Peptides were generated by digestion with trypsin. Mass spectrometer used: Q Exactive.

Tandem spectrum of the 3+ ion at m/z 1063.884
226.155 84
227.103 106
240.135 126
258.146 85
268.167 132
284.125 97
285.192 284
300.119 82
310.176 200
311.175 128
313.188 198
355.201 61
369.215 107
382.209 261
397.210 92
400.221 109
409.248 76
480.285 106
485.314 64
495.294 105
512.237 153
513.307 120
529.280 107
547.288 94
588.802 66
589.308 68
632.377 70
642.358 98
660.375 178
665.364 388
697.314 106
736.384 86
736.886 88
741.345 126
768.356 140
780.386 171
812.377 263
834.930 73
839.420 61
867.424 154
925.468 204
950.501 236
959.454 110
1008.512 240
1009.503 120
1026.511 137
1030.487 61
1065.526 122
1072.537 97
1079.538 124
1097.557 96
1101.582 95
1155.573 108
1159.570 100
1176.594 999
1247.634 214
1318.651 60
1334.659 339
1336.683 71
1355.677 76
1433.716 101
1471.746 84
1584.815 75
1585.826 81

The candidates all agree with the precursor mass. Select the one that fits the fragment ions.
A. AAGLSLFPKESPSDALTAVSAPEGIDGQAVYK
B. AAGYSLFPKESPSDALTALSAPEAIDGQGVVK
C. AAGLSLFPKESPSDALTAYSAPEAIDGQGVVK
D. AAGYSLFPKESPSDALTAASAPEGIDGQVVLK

Answer: A
Looking at matched b and y ions, we get 21 for A, 0 for B, 9 for C and 0 for D.

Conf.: firm, 99%
Peak annotations: 310.176 = y2 | 409.248 = y3 | 480.285 = y4 | 665.364 = y6 | 780.386 = y7 | 950.501 = y9 | 1079.538 = y10 | 1176.594 = y11 | 588.802 = y11(2+) | 1247.634 = y12 | 1334.659 = y13 | 1433.716 = y14 | 313.188 = b4 | 400.221 = b5 | 513.307 = b6 | 660.375 = b7 | 1101.582 = b11 | 1471.746 = b15 | 736.384 = b15(2+) | 1584.815 = b16 | 1355.677 = b28(2+) | 1159.570 = y11-NH3 | 382.209 = b5-H2O | 495.294 = b6-H2O | 642.358 = b7-H2O | 834.930 = b17-NH3(2+) | 285.192 = a4 | 485.314 = a6 | 632.377 = a7 | 226.155 = int PK | 227.103 = int PE | 240.135 = int KE-H2O | 258.146 = int KE | 284.125 = int PEG | 300.119 = int PSD | 355.201 = int PKE | 397.210 = int PEGI | 512.237 = int PEGID | 589.308 = y11(2+) M+1 | 736.886 = b15(2+) M+1 | 1585.826 = b16 M+1